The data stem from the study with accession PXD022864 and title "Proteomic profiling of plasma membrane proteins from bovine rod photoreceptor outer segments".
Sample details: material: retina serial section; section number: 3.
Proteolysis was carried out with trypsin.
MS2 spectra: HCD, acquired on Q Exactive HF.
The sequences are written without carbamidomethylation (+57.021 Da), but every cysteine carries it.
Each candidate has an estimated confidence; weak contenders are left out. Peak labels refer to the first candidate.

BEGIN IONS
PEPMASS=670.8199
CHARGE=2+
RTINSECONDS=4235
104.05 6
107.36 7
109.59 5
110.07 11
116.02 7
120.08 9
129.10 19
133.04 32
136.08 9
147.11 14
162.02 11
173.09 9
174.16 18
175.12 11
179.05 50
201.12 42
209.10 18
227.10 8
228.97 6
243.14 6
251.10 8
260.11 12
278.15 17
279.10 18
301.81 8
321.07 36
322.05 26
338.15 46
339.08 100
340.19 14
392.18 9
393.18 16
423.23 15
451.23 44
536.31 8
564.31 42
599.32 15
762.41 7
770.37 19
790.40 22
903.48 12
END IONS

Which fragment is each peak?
{"y(1)": 179.05, "y(2)": 339.08, "b(2)": 209.10, "b(3)": 338.15, "b(4)": 451.23, "b(5)": 564.31, "b(7)": 790.40, "b(8)": 903.48, "y(2)-H2O": 321.07, "a(4)": 423.23, "a(5)": 536.31, "a(7)": 762.41, "internal-PE": 227.10, "internal-VC": 260.11, "internal-LPE": 340.19, "H immonium": 110.07, "C(cam) immonium": 133.04}

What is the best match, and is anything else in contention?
{"AHEILPELVCC": "secure, 99%"}